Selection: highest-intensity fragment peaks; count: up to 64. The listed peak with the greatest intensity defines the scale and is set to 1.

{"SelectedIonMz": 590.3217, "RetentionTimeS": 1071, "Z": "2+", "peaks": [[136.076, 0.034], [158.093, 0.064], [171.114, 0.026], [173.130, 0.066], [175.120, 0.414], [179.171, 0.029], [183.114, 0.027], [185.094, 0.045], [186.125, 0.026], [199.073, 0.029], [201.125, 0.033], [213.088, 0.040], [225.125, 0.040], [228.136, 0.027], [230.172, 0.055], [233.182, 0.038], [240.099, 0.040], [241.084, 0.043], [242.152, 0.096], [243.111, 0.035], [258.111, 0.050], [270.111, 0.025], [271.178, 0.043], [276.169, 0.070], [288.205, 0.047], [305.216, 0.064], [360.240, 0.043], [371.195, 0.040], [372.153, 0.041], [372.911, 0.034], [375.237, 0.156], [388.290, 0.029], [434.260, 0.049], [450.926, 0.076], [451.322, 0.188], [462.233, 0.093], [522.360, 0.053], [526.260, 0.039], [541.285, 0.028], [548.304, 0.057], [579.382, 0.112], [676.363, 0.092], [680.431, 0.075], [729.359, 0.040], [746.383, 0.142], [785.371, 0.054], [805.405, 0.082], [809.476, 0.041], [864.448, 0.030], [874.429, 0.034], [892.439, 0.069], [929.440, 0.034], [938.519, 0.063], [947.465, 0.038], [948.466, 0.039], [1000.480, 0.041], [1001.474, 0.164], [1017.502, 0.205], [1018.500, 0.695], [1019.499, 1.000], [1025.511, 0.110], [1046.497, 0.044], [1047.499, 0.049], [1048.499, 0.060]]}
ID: [TMTpro]-ENQESLR (very high)
Modifications: a TMTpro tag on the N-terminus
Calculated mass: 1178.6216 Da
Cleavages seen: 6 of 6
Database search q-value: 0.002
Organism: Mus musculus
Neutral mass: 1178.629 Da
Stretches of unproven order: none
Marked peaks:
| m/z | ion |
|---|---|
| 175.120 | y1 |
| 375.237 | y3 |
| 746.383 | y6 |
| 676.363 | b3 |
| 805.405 | b4 |
| 892.439 | b5 |
| 305.216 | cleaved tag |
| 158.093 | y1-17 |
| 548.304 | b2 |
| 434.260 | b1 |
| 288.205 | y2 |
| 271.178 | y2-17 |
| 372.153 | int(NQE) |
| 729.359 | y6-17 |
| 874.429 | b5-18 |
| 864.448 | a5 |

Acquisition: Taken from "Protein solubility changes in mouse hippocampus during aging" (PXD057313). Species of origin: Mus musculus. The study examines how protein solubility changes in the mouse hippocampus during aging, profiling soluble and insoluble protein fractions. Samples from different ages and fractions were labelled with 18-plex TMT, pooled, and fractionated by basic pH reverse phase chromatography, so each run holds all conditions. Enzymatic digestion was performed using trypsin. Precursors were fragmented using HCD; instrument: Orbitrap Exploris 480.